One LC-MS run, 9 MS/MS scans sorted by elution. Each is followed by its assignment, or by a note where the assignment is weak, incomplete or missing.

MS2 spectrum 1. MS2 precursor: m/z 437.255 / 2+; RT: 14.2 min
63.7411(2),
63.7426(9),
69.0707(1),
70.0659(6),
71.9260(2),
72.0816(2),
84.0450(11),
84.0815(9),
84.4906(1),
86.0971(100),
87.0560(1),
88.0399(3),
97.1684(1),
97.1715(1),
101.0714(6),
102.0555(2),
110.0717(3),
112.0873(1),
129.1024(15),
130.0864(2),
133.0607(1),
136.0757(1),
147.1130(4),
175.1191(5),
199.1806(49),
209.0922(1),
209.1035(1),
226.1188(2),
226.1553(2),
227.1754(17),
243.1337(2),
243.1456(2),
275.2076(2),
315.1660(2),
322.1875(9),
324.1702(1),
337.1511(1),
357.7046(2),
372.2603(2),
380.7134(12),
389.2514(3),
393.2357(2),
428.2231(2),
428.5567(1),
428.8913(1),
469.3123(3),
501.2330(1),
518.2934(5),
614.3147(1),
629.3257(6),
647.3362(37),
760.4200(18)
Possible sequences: {"ILEENKK": "high, 95%"}
Modifications: none
Organism: Drosophila melanogaster
Peaks accounted for: y1 = 147.11, y2 = 275.21, y3 = 389.25, y4 = 518.29, y5 = 647.34, y5(2+) = 324.17, y6 = 760.42, y6(2+) = 380.71, b2 = 227.18, y1-18 = 129.10, y1-17 = 130.09, y5-18 = 629.33, y5-18(2+) = 315.17, a2 = 199.18, LE internal = 243.13, NK internal = 243.15, EENK internal = 501.23, E-18 immonium = 84.05, K-17 immonium = 84.08, L/I immonium = 86.10, N immonium = 87.06, E immonium = 102.06

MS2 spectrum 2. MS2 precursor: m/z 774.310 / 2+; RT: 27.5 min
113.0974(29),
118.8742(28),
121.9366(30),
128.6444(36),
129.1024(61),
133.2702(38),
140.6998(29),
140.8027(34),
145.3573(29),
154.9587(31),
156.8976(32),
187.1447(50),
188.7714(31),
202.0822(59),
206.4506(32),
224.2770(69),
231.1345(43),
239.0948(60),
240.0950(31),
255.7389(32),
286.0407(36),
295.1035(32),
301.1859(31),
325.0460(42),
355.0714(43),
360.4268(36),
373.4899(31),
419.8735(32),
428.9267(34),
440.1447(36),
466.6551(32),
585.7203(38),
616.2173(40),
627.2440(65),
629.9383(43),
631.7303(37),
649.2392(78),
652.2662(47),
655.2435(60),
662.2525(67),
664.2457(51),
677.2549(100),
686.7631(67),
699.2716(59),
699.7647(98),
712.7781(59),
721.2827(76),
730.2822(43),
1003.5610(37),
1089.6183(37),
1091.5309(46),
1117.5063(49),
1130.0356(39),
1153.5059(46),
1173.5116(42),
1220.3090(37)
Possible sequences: unknown

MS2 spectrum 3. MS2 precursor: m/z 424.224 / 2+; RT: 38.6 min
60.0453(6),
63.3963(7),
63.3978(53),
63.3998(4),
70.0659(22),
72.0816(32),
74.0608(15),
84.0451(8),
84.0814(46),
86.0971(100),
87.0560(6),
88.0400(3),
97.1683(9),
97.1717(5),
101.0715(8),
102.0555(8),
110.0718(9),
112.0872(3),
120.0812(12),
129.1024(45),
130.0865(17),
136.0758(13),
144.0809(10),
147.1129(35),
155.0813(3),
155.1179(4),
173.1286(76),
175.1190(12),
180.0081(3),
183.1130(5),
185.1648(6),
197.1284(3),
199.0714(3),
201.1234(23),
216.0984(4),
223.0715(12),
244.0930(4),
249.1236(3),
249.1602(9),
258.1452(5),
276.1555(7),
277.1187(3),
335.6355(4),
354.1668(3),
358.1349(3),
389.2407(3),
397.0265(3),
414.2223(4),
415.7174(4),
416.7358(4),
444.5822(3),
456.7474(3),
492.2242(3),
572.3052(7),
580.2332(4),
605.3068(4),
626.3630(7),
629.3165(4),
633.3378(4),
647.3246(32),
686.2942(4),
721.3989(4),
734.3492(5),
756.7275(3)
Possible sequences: {"TVEELEK": "low, 50%"}
Peaks accounted for: y1 = 147.11, y2 = 276.16, y3 = 389.24, y5 = 647.32, b2 = 201.12, y1-18 = 129.10, y1-17 = 130.09, y2-18 = 258.15, y5-18 = 629.32, b2-18 = 183.11, a1 = 74.06, a2 = 173.13, V immonium = 72.08, E-18 immonium = 84.05, K-17 immonium = 84.08, L/I immonium = 86.10, E immonium = 102.06

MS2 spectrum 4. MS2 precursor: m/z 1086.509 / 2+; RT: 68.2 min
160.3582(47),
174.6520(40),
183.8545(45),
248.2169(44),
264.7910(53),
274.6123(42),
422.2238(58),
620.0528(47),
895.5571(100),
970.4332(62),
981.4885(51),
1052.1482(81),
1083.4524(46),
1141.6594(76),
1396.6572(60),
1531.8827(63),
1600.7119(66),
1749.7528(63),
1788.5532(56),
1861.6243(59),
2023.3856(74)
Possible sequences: {"TIANATGM[+15.9949]AETNSSGGASISSTK": "low, 60%"}
Peaks accounted for: y4 = 422.22, y11 = 981.49, y15 = 1396.66, y17 = 1600.71, y21-18(2+) = 970.43

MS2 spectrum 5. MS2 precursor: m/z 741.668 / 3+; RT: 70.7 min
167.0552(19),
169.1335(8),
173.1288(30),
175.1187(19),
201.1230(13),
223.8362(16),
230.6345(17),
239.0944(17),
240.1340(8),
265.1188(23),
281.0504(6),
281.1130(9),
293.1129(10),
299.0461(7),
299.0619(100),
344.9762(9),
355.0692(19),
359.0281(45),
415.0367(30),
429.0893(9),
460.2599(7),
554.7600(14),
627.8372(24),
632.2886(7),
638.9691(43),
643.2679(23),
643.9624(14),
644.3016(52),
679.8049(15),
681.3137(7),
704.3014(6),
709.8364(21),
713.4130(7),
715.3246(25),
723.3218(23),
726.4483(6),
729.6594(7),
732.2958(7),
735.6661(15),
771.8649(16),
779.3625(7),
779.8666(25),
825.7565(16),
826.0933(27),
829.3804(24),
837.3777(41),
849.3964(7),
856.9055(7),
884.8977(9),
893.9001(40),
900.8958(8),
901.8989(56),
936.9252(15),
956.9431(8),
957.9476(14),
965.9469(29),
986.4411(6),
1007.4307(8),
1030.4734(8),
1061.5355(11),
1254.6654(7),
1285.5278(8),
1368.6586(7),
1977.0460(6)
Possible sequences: unknown

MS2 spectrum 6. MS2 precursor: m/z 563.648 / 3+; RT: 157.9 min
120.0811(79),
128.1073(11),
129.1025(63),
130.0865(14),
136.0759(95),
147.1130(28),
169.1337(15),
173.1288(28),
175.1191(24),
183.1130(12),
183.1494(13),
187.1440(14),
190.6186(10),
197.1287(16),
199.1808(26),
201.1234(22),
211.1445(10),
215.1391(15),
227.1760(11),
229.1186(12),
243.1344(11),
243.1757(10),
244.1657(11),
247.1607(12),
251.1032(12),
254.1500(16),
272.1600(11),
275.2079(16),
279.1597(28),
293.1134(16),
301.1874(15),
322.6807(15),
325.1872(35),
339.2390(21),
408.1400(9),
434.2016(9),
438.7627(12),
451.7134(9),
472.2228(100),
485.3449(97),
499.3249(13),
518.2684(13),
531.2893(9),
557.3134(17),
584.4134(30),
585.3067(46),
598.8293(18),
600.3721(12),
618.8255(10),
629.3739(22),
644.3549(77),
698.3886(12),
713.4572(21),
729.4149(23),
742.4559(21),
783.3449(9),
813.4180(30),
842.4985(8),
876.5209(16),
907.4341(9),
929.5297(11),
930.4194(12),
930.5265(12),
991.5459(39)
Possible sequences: none found

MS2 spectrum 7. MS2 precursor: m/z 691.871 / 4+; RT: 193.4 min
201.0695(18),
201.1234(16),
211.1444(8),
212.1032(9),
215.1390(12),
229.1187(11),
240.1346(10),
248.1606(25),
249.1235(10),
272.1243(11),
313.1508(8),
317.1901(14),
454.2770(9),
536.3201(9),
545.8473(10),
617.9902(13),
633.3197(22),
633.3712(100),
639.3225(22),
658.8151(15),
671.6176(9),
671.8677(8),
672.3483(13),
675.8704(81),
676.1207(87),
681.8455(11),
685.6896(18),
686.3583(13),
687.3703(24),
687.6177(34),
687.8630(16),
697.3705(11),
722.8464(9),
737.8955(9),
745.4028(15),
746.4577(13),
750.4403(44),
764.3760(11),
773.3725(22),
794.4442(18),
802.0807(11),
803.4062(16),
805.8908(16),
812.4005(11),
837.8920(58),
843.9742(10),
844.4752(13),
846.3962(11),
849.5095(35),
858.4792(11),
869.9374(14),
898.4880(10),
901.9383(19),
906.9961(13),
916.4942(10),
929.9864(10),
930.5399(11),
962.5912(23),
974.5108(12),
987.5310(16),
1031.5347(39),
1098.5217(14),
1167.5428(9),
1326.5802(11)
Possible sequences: not identified

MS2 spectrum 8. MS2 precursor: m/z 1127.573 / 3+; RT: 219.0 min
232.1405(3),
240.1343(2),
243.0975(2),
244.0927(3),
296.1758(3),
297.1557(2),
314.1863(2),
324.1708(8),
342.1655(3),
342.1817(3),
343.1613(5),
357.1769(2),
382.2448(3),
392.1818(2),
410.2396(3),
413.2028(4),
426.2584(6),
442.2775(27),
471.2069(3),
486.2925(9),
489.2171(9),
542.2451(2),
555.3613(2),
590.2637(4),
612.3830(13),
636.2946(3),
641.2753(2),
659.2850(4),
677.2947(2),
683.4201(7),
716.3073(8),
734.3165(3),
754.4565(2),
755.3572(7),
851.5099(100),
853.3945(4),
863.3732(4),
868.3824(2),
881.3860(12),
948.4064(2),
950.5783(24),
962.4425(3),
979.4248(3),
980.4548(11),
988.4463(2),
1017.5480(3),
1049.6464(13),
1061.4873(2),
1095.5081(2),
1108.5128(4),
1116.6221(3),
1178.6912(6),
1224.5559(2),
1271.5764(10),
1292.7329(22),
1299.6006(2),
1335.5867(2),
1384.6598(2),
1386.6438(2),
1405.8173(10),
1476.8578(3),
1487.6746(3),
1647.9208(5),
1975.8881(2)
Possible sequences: unassigned

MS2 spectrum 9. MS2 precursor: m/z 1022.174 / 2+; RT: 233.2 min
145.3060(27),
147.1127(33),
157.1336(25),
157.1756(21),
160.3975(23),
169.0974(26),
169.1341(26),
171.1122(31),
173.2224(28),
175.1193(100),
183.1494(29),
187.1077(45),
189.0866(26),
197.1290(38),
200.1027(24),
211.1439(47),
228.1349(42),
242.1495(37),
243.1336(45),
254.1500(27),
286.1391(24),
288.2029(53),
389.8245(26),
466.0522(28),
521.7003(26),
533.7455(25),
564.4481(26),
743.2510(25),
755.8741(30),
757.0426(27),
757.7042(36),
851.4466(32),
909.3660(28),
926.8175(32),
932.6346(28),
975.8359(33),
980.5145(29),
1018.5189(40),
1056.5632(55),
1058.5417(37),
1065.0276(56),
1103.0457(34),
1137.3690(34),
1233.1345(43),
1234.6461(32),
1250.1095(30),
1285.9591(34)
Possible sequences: none found

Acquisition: Organism(s): Drosophila melanogaster. The sample: strain: S2R+; material: cells; genotype: control knockdown (lacZ dsRNA). Protease: trypsin. Instrument: Q Exactive Plus; fragmentation: HCD.